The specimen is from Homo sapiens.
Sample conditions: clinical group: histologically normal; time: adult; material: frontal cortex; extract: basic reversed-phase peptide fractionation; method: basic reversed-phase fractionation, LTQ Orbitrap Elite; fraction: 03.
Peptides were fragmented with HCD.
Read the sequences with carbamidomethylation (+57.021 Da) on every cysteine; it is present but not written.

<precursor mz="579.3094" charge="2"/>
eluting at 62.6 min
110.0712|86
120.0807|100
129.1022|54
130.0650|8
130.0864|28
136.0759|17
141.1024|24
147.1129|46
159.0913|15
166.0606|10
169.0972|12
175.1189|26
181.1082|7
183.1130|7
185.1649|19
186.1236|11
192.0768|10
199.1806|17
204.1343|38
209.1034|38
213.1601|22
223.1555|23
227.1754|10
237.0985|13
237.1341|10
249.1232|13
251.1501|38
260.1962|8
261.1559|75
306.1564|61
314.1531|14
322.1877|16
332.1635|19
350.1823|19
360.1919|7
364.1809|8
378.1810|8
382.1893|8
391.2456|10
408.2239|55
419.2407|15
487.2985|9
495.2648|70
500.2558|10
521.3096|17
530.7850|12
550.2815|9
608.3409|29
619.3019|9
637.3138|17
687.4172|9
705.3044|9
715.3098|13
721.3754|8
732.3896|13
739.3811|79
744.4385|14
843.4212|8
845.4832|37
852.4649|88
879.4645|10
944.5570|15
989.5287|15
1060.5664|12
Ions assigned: {"imm(F)": 120.0807, "y8": 852.4649, "imm(H)": 110.0712, "y7": 739.3811, "y3": 261.1559, "y9 2+": 495.2648, "b3": 306.1564, "y4": 408.2239, "y1-H2O": 129.1022, "y1": 147.1129, "y2": 204.1343, "int AH": 209.1034, "int HL": 251.1501, "y6": 608.3409, "y1-NH3": 130.0864, "a2": 141.1024, "int HL-CO": 223.1555, "int LMS": 332.1635, "y5": 521.3096, "b6": 637.3138, "int AHL": 322.1877, "y9": 989.5287, "b4": 419.2407, "int LMS-H2O": 314.1531, "b7-H2O": 732.3896, "y10 2+": 530.7850, "y10": 1060.5664, "b2": 169.0972, "y2-H2O": 186.1236, "a4": 391.2456, "b6-H2O": 619.3019, "b5": 550.2815, "y7-H2O": 721.3754, "int HLM": 382.1893, "int AH-CO": 181.1082}
Rank 1: PAHLMSLFGGK
Confidence: very high
PTMs: none
Explained intensity: 75%
Bond coverage: 10 of 10
Source protein: Gelsolin (GSN, P06396)
Protein positions: 532-542
Organism: Homo sapiens
Neutral mass: 1156.604 Da
Order taken from the database: none